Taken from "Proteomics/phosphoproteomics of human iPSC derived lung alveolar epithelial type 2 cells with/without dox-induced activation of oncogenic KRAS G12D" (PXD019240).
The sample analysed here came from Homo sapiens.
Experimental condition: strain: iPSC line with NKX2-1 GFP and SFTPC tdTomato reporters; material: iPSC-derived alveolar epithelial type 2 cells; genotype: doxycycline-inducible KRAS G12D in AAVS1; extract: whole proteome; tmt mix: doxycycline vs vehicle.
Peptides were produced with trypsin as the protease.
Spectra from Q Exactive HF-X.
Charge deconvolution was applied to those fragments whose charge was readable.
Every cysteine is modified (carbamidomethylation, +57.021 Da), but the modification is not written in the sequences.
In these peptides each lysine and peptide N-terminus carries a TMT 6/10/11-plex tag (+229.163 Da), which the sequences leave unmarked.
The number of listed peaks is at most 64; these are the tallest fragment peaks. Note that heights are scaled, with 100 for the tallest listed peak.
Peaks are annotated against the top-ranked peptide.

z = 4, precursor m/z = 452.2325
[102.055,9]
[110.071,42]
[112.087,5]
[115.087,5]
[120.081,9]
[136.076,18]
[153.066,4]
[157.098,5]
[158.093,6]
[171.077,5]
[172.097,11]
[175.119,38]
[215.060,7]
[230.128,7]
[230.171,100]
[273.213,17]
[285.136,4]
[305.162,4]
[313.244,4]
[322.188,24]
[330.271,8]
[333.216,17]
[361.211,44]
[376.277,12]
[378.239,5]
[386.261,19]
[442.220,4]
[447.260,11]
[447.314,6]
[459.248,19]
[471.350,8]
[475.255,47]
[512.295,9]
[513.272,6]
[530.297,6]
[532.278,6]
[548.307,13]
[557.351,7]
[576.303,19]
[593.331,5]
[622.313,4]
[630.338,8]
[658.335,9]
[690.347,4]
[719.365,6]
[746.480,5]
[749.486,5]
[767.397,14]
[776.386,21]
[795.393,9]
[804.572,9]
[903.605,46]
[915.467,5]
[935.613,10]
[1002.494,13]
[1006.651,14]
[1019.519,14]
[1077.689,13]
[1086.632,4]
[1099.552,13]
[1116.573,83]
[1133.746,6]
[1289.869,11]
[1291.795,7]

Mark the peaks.
* 110.071 = imm(H)
* 112.087 = imm(R-NH3)
* 120.081 = imm(F)
* 136.076 = imm(Y)
* 158.093 = y1-NH3
* 175.119 = y1
* 230.128 = y3++
* 230.171 = intact tag
* 285.136 = internal-HF
* 305.162 = y2-NH3
* 322.188 = y2
* 333.216 = a1
* 361.211 = b1
* 442.220 = y3-NH3
* 447.260 = a2
* 459.248 = y3
* 475.255 = b2
* 548.307 = a3
* 576.303 = b3
* 622.313 = y4
* 658.335 = internal-PSRGPY
* 690.347 = b4
* 719.365 = y5
* 776.386 = y6
* 915.467 = y7-NH3
* 1002.494 = y8-NH3
* 1019.519 = y8
* 1099.552 = y9-NH3
* 1116.573 = y9

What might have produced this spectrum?
MNTNPSRGPYHFR
Confidence in the match: very strong

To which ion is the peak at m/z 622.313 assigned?
m/z 622.313 represents y4, namely the last 4 residues (YHFR), charge 1+.